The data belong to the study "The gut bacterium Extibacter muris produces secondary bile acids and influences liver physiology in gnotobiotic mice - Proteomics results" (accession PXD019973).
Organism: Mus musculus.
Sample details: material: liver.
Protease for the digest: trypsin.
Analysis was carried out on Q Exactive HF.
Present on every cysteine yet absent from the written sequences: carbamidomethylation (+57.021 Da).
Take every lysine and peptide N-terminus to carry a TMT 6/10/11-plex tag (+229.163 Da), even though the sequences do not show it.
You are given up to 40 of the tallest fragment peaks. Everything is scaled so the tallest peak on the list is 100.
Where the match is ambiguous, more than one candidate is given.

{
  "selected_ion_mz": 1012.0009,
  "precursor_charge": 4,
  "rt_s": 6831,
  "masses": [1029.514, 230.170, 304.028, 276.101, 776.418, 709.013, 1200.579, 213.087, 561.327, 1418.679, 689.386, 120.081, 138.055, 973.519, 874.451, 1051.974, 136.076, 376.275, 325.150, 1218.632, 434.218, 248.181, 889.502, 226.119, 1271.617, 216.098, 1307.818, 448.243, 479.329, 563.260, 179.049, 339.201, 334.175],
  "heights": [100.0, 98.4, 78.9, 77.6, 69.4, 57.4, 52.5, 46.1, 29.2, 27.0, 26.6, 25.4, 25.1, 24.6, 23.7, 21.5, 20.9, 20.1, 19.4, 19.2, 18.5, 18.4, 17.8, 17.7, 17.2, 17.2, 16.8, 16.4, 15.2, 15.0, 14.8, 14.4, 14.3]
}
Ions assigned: y_3 at 434.22; y_4 at 563.26; y_8 at 1029.51; y_10 at 1200.58; y_11 at 1271.62; y_12 at 1418.68; b_2 at 448.24; b_3 at 561.33; b_4 at 689.39; b_5 at 776.42; b_6 at 889.50; b_9 at 1218.63; PD internal at 213.09; QS internal at 216.10; PQ internal at 226.12; PQL internal at 339.20; Imm-F at 120.08; tag ion at 230.17
Best candidate: SMLQSLSQNPDLAAQMMLNNPLFAGNPQLQEQMR - 90%
PTMs: only the fixed ones
Elemental formula: C169[13C]4H283N48[15N]O54S4
Theoretical neutral mass: 4043.9892 Da
Precursor mass error: -3.6 ppm
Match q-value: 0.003
Observed mass: 4043.974 Da
Order taken from the database: S1-M2, S7-N9, P10-L22, G25-N26, P27-Q30, Q32-R34